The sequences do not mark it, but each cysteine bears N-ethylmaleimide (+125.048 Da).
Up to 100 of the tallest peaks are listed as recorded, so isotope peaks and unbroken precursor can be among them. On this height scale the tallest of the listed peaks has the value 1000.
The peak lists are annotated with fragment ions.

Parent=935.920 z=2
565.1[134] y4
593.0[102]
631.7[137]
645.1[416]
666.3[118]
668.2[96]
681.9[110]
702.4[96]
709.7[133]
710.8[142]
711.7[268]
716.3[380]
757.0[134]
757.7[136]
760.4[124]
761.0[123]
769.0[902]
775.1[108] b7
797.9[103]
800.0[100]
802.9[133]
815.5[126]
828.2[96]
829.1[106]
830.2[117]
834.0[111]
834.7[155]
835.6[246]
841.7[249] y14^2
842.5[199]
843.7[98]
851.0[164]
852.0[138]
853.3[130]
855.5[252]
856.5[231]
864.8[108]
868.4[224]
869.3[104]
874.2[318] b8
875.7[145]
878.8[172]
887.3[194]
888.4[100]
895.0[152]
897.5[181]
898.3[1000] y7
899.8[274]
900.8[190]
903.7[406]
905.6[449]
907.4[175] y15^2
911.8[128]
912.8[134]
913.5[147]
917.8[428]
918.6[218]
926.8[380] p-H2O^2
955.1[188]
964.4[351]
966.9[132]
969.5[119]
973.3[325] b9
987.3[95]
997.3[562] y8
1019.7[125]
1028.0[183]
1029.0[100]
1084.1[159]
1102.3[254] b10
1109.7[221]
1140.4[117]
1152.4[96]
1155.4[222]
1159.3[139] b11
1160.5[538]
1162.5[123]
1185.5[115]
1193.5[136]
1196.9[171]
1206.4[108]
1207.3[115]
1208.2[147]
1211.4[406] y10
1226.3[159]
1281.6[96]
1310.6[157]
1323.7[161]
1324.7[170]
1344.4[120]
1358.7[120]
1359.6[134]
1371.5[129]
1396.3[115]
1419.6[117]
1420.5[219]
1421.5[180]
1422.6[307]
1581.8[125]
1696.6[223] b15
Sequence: GMQTELDVVEGM[+15.9949]QFDR
Match confidence: 0.99
Other candidates: none
PTMs: oxidation on M12 | Formula: C77H123N21O29S2 | Theoretical neutral mass: 1869.8237 Da | Explained intensity: 22% | Stretches of unproven order: Q3-L6, Q13-D15

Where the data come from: Enzyme used for proteolysis: trypsin. These are CID spectra acquired on Orbitrap Fusion Lumos. Fragment masses are of low resolution, good to about 0.5 m/z.